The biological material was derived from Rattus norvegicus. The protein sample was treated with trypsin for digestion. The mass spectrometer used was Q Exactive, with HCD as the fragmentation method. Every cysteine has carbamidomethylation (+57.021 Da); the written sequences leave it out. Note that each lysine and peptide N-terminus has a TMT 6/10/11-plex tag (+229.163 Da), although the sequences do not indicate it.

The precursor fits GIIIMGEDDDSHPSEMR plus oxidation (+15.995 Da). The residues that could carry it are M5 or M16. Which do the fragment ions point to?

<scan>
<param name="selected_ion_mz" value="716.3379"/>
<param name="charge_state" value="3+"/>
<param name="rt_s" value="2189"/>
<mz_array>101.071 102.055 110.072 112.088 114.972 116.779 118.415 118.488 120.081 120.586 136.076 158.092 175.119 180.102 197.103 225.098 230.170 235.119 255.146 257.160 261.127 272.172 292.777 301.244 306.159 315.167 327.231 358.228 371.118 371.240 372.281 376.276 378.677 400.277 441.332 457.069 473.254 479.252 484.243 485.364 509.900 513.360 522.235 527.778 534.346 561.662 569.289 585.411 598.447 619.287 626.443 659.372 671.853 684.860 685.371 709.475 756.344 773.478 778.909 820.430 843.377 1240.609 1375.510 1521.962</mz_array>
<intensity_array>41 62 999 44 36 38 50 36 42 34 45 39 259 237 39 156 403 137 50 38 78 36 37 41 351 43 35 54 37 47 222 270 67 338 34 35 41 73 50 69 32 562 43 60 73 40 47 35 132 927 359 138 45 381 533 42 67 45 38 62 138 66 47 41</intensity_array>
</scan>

For y2 at 306.159, y5 at 619.287 and y7 at 843.377, M5 gives a match and placement on M16 gives none. So it is M5: GIIIM[Oxidation]GEDDDSHPSEMR.

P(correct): 99%
Ion assignments:
y1	175.119
y2	306.159
y4	522.235
y5	619.287
y6	756.344
y6^2+	378.677
y7	843.377
b2	400.277
b3	513.360
b4	626.443
b5	773.478
y1-NH3	158.092
a2	372.281
a3	485.364
a4	598.447
int SH-CO	197.103
int SH	225.098
int HP	235.119
int IM[Oxidation]	261.127
imm. E	102.055
imm. H	110.072
imm. R-NH3	112.088
tag ion	230.170